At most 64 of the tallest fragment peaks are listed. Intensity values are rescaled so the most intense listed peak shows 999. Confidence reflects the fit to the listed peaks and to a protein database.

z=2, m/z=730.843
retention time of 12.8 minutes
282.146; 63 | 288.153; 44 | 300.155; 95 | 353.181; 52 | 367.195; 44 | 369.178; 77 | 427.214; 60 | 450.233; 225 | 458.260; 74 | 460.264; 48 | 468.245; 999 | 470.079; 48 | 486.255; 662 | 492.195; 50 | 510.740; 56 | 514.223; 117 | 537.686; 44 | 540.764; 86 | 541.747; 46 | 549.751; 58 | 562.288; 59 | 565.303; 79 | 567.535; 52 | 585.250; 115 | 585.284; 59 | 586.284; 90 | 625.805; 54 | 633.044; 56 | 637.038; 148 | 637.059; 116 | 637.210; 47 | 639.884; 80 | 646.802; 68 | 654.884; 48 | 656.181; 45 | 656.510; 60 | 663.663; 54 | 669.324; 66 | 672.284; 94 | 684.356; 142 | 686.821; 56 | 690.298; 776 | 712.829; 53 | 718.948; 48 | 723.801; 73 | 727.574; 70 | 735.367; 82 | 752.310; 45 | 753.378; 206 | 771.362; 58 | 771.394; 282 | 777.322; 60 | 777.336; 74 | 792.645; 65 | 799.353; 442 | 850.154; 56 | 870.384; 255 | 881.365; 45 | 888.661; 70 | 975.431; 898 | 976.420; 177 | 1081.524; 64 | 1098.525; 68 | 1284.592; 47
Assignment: VSPTTPTSPTEGEAS
Probability correct: 90%
Close rivals: none close
Modifications: none | Elemental formula: C60H97N15O27 | Theoretical neutral mass: 1459.6678 Da | Bonds covered: 6 of 14 | Stretches of unproven order: V1-T5, P6-T7, P9-T10, G12-E13, A14-S15
Explained peaks: int. PTT-H2O at 282.146, int. PTT at 300.155, b4-H2O at 367.195, a5 at 458.260, b5-H2O at 468.245, b5 at 486.255, y5 at 492.195, b6-H2O at 565.303, int. PTEGEA at 585.250, int. PTTPTS at 585.284, y7-H2O at 672.284, b7 at 684.356, y7 at 690.298, b8-H2O at 753.378, b8 at 771.394, y8 at 777.322, y10 at 975.431, b11 at 1098.525, b13 at 1284.592

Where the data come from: The sample is from Mus musculus. No protease digestion was performed before the peptides were measured. The instrument was timsTOF HT.